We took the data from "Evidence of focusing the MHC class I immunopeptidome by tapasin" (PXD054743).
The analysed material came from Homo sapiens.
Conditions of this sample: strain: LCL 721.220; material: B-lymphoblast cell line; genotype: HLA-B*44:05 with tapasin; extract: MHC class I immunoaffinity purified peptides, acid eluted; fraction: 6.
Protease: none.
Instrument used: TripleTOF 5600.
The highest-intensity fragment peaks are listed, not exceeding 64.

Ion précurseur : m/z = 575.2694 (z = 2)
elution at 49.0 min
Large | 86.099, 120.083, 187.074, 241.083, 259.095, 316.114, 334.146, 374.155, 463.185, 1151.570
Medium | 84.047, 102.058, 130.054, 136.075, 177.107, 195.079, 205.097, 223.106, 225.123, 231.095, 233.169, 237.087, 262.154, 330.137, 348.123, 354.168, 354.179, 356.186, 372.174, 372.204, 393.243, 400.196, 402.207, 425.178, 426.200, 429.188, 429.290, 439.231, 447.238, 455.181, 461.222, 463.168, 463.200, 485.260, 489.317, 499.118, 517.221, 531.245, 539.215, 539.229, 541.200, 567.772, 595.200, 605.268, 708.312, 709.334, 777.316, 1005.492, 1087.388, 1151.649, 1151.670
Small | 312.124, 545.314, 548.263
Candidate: EEIANM[Oxidation]LQW
Match probability: 75%
Fragment matches: 205.097 [y1], 259.095 [b2], 372.174 [b3], 241.083 [b2-H2O], 354.168 [b3-H2O], 231.095 [a2], 86.099 [immonium L/I]